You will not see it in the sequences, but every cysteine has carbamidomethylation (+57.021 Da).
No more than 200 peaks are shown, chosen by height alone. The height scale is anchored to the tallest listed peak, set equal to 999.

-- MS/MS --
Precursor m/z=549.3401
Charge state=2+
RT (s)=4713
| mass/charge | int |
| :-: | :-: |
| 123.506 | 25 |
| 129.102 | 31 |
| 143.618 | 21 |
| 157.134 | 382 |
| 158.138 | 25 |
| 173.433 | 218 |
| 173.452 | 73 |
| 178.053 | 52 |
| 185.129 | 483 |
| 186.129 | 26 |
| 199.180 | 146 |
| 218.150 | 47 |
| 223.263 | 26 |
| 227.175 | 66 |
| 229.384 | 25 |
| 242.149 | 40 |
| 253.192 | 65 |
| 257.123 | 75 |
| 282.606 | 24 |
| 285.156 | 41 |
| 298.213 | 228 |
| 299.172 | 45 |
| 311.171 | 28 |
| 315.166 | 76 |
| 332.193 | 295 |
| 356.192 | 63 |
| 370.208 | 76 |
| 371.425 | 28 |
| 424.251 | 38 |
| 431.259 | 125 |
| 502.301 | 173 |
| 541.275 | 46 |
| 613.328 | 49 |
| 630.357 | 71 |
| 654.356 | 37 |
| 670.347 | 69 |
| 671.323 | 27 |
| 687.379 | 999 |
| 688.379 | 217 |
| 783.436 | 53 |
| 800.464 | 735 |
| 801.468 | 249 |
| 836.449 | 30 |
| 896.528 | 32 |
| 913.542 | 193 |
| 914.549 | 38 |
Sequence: ALILGQAVNAK, firm, 99%
Formula: C49H88N14O14
Calculated mass: 1096.6604 Da
Error: +4.7 ppm
Share of listed intensity explained: 86%
Species: Mus musculus
Neutral mass: 1096.666 Da
Stretches of unproven order: A1-L2, A10-K11
Peak identities:
ion	m/z
y2	218.15
y3	332.19
y4	431.26
y5	502.30
y6	630.36
y7	687.38
y8	800.46
y9	913.54
b2	185.13
b3	298.21
y1-H2O	129.10
y3-NH3	315.17
y6-NH3	613.33
y7-NH3	670.35
y8-NH3	783.44
y9-NH3	896.53
a2	157.13
LI-CO internal	199.18
LI internal	227.18
GQA internal	257.12
AVN internal	285.16
LGQ internal	299.17
GQAV internal	356.19
LGQA internal	370.21
a2 M+1	158.14
y7 M+1	688.38
y8 M+1	801.47
y9 M+1	914.55

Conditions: Material from Mus musculus was analysed. Testis lysate IP with SLX/SLXL1 antibody on protein A Dynabeads, on-bead trypsin digestion, C18 desalting, nano LC (C18 50 cm, 180 min gradient), Orbitrap Fusion, data-dependent CID. Sample conditions: material: testis lysate; treatment: SLX/SLXL1 antibody immunoprecipitation. The digest was prepared with trypsin. Fragmentation mode: HCD.